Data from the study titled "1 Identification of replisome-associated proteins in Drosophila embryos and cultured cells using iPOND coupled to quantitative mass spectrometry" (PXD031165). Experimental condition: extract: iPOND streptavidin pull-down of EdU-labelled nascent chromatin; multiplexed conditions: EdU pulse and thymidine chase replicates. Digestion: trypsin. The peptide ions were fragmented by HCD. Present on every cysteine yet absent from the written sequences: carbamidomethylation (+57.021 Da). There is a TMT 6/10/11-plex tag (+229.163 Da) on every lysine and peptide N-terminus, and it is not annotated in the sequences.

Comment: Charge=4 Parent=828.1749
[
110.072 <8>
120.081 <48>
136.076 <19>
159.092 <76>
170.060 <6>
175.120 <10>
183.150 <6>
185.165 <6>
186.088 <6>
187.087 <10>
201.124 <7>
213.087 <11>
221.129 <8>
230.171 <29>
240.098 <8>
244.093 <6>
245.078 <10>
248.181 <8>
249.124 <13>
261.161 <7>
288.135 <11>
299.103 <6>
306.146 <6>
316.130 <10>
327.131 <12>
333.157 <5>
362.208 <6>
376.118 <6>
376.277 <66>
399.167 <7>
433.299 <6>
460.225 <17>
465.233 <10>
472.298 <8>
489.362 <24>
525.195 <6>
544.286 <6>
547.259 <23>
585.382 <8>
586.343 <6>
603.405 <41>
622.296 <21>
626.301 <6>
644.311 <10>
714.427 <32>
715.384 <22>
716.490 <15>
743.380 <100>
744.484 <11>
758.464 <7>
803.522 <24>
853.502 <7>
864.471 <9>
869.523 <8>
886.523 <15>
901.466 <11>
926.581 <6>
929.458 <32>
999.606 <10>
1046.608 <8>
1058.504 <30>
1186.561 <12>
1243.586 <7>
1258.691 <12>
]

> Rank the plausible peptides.
DDSPVWEQGFTFLVSNPDNESLNIK (confident)

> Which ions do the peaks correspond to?
imm(F) 120.08 | imm(W) 159.09 | QG internal 186.09 | SL internal 201.12 | PD internal 213.09 | FT-CO internal 221.13 | tag ion 230.17 | NE internal 244.09 | FT internal 249.12 | FL internal 261.16 | WE-CO internal 288.14 | GFT internal 306.15 | WE internal 316.13 | NPD internal 327.13 | QGF internal 333.16 | TFL internal 362.21 | y1 376.28 | b2 460.23 | y2 489.36 | b3 547.26 | y3 603.41 | b4-H2O 626.30 | b4 644.31 | a5 715.38 | y4 716.49 | b5 743.38 | y5 803.52 | a6 901.47 | b6 929.46 | y7 1046.61 | b7 1058.50 | b8 1186.56 | b9 1243.59 | y9 1258.69